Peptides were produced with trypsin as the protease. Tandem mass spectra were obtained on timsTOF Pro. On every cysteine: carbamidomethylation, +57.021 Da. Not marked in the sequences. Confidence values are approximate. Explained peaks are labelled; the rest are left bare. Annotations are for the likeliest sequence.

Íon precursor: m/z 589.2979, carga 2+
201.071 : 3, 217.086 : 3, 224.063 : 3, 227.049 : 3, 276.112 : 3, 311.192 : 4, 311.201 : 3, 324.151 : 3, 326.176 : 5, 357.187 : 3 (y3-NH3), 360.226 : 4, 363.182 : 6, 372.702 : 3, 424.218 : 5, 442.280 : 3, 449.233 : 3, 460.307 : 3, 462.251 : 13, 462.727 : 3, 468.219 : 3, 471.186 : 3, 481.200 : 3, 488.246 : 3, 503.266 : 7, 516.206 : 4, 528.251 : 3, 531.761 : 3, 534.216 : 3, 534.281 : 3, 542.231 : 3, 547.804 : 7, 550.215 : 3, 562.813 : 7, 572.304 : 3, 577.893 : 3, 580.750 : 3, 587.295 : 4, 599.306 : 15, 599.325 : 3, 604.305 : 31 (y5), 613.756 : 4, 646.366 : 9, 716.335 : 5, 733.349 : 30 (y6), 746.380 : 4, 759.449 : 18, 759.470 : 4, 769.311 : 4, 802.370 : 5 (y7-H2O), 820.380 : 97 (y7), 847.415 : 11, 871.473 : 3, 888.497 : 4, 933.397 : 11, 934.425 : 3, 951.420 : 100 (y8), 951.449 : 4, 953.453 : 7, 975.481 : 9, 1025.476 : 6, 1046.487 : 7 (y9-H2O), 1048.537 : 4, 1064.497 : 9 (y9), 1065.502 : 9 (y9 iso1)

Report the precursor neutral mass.
1176.581 Da, from (m/z − 1.00728) × 2.

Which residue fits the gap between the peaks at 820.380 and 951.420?
A residue mass of 131.040, that of methionine (M), matches the observed gap of 131.040.

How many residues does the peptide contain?
The peptide is 10 residues long.

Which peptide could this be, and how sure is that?
LLMSETEQAR (very strong)

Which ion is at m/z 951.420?
m/z 951.420 is due to y8, that is, the last 8 residues (MSETEQAR), charge 1+.

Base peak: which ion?
That's y8 at m/z 951.420, in other words the last 8 residues (MSETEQAR), charge 1+.

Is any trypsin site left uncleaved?
None were missed.